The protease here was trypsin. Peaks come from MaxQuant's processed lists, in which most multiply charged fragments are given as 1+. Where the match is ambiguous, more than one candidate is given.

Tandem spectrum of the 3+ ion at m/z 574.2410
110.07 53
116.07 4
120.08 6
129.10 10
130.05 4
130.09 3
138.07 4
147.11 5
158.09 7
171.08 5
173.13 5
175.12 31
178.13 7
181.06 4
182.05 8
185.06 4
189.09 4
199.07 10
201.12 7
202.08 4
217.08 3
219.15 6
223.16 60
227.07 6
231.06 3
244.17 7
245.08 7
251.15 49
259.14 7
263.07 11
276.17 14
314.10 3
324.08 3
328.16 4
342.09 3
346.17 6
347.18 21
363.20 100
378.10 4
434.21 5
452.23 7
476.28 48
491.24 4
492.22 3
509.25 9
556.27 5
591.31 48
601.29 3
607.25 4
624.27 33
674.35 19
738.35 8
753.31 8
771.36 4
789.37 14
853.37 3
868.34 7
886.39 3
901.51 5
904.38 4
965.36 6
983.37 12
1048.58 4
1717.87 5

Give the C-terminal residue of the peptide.
R, that is, arginine.

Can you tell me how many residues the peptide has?
Its length is 15 residues.

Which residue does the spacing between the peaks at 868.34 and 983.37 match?
The gap equals 115.03 and corresponds to aspartate (D), which has a residue mass of 115.03.

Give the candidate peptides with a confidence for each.
HINSGDEDDM[+15.9949]DISTR, very strong

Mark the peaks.
363.20,y(3)
223.16,a(2)
110.07,immonium H
251.15,b(2)
476.28,y(4)
591.31,y(5)
624.27,b(6)
175.12,y(1)
347.18,b(3)-H2O
674.35,y(6)-CH4SO
276.17,y(2)
789.37,y(7)-CH4SO
983.37,b(9)
263.07,internal DM[+15.9949]
509.25,b(5)
738.35,y(6)
753.31,b(7)
259.14,y(2)-NH3
245.08,internal DE
868.34,b(8)
158.09,y(1)-NH3
201.12,internal IS
452.23,b(4)
227.07,internal DE-H2O
346.17,y(3)-NH3
965.36,b(9)-H2O
434.21,b(4)-H2O
171.08,internal ST-H2O
173.13,internal IS-CO
378.10,internal DDM[+15.9949]
189.09,internal ST
607.25,b(6)-NH3
202.08,internal NS
491.24,b(5)-H2O
231.06,internal DD
217.08,internal DE-CO
853.37,y(7)
492.22,b(5)-NH3

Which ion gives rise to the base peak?
That peak, m/z 363.20, is y(3): the last 3 residues (STR), charge 1+.

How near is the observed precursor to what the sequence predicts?
The calculated m/z equals 574.2408; accordingly, the error equals +0.3 ppm.

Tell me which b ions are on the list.
b2, b4, b5, b6, b7, b8 and b9.